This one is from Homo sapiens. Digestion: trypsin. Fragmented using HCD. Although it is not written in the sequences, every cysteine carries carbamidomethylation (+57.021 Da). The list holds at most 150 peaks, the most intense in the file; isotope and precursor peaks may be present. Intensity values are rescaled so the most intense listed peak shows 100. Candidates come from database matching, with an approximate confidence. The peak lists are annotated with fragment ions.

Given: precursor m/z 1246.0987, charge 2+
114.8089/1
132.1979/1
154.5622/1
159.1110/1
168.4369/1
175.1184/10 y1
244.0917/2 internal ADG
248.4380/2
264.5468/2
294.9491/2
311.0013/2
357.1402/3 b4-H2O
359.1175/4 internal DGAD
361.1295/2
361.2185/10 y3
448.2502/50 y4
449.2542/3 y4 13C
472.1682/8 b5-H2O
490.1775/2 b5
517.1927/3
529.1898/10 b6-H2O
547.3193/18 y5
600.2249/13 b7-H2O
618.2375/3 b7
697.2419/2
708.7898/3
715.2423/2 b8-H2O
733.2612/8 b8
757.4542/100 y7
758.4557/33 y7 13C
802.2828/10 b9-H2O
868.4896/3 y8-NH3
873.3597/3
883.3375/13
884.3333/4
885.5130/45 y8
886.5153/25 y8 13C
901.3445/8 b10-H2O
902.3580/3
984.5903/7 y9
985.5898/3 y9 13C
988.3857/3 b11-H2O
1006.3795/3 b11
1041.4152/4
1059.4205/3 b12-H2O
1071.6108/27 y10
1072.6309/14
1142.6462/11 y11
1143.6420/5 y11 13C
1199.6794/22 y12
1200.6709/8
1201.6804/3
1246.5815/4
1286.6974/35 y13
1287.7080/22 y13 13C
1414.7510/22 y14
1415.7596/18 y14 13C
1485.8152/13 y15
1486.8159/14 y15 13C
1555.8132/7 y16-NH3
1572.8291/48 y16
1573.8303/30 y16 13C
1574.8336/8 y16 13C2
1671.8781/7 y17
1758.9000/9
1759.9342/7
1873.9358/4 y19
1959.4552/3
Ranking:
1. ESSADGADSVSAQSGASVQPLVSSVR (confidence 0.99)
Modifications: none | Calculated mass: 2490.1834 Da | Error: -0.2 ppm | Explained intensity: 88% | Bonds covered: 18 of 25 | Taxon: Homo sapiens | Observed mass: 2490.183 Da | Stretches of unproven order: E1-D5, G6-A7, P20-L21, S24-V25